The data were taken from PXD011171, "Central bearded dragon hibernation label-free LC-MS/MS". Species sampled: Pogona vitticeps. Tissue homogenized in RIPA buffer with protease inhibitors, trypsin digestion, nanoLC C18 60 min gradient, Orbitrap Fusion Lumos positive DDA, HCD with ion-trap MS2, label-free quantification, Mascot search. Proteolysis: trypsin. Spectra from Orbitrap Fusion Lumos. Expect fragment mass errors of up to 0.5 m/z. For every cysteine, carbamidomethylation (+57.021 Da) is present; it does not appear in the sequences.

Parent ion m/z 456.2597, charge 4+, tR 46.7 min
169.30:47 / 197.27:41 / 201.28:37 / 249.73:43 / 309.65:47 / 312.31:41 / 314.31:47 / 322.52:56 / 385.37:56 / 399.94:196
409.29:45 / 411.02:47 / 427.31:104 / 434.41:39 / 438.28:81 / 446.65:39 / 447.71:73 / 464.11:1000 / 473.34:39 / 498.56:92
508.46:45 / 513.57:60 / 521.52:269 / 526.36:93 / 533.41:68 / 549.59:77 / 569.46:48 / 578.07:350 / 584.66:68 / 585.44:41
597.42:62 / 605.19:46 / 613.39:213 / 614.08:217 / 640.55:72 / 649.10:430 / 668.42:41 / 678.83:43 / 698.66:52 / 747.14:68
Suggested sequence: ISEPVAALDPADRARLK
Confidence: near certain
Mods: none; Share of listed intensity explained: 62%; Cleavages seen: 8 of 16; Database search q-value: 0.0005; From protein: Myomesin-1 isoform X1 (MYOM1, A0ABM5GB75); Position in protein: 574-590; Taxon: Pogona vitticeps; Observed mass: 1821.010 Da; Order not shown by the fragments: I1-S2, P10-K17
Annotation: b2 at 201.28; b3-H2O at 312.31; b4 at 427.31; y8^2 at 464.11; y14^3 at 498.56; y9^2 at 521.52; b5 at 526.36; y10^2 at 578.07; b6 at 597.42; y11^2 at 613.39; y12^2 at 649.10; y13^2 at 698.66; y14^2 at 747.14